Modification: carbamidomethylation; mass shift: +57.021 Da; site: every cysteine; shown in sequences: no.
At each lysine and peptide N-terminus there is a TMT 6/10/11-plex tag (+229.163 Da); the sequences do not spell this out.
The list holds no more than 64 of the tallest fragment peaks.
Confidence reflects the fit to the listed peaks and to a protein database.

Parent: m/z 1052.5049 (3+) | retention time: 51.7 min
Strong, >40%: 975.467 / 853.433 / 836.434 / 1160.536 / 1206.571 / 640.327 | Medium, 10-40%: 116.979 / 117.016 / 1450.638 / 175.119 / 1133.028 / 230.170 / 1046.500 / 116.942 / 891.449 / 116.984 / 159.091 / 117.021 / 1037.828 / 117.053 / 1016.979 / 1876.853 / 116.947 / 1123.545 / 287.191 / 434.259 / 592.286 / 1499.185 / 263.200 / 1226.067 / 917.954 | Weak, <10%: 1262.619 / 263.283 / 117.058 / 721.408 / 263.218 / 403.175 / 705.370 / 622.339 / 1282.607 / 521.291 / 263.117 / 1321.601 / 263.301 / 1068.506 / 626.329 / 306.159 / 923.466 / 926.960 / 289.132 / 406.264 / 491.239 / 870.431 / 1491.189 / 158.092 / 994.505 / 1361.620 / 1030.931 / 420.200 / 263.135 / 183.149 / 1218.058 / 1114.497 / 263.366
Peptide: GFSTVDSAERPITDEDWEWLTANMR 50% or GFSTVDSAERPLTDEDWEWLTANMR 50%
Fragment ions (top candidate): {"y1 +R": 175.119, "y2 +M": 306.159, "y3 +N": 420.200, "y4 +A": 491.239, "y5 +T": 592.286, "y6 +L": 705.370, "y7 +W": 891.449, "y9 +WE": 1206.571, "y10 +D": 1321.601, "y11 +E": 1450.638, "y15": 1876.853, "y16(2+) +R": 1016.979, "y19(2+) +SAE": 1160.536, "y20(2+) +D": 1218.058, "y23(2+) +STV": 1361.620, "b1 +G": 287.191, "b2 +F": 434.259, "b3 +S": 521.291, "b4 +T": 622.339, "b5 +V": 721.408, "b6 +D": 836.434, "b7 +S": 923.466, "b8 +A": 994.505, "b9 +E": 1123.545, "b10(2+) +R": 640.327, "b14(2+)": 853.433, "b15(2+) +E": 917.954, "b16(2+) +D": 975.467, "b17(2+) +W": 1068.506, "b18(2+) +E": 1133.028, "b19(2+) +W": 1226.067, "b20(2+) +L": 1282.607, "b24(2+)": 1491.189, "y1-NH3": 158.092, "y2-NH3": 289.132, "y3-NH3": 403.175, "b10-NH3": 1262.619, "a2": 406.264, "p-H2O(3+)": 1046.500, "imm W": 159.091, "tag ion": 230.170}

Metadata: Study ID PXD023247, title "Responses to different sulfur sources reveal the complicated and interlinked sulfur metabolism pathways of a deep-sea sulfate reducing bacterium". The sample under study is from Oceanidesulfovibrio marinus. Sample conditions: run type: fraction series; strain: CS1; material: cells. Proteins were digested with trypsin. MS2 spectra: HCD, acquired on Q Exactive Plus.